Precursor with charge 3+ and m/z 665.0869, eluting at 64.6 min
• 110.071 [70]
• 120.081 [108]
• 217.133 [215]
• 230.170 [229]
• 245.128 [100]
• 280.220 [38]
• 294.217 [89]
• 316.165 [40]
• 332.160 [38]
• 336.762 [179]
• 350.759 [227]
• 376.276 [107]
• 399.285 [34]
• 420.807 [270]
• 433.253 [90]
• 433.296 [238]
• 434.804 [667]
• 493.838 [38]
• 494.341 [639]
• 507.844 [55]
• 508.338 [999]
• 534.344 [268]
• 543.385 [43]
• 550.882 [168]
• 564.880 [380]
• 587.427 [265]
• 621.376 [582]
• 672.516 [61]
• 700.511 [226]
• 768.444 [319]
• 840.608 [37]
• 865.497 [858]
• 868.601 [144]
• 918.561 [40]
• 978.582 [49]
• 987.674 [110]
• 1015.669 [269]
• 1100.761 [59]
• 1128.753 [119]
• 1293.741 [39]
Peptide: [TMT6plex]-K[TMT6plex]IPAFLPFSTGK[TMT6plex] (99%)
Modified residues: a TMT 6/10/11-plex tag on the N-terminus, a TMT 6/10/11-plex tag on K1 and a TMT 6/10/11-plex tag on K12
Theoretical neutral mass: 1992.2381 Da
Intensity explained: 82%
Source protein: Cytochrome P450 2A12 (Cyp2a12, P56593)
Location: 423-434
Species: Mus musculus
Observed mass: 1992.239 Da
Stretches of unproven order: none
Peaks accounted for:
ion	m/z
y_1	376.276
y_2	433.296
y_3	534.344
y_4	621.376
y_5	768.444
y_6	865.497
y_6++	433.253
y_7	978.582
y_10	1293.741
b_1	587.427
b_1++	294.217
b_2	700.511
b_2++	350.759
b_3++	399.285
b_4	868.601
b_4++	434.804
b_5	1015.669
b_5++	508.338
b_6	1128.753
b_6++	564.880
a_2	672.516
a_4	840.608
a_5	987.674
a_6	1100.761
int PF-CO	217.133
int PF	245.128
int PAF	316.165
int PFS	332.160
Imm-F	120.081
tag ion	230.170

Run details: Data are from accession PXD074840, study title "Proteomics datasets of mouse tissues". Organism of origin: Mus musculus. Recorded for this sample: strain: C57BL/6N; sex: male and female mixed in TMT set. The digestion used trypsin. Acquisition details: instrument Orbitrap Exploris 240, fragmentation HCD.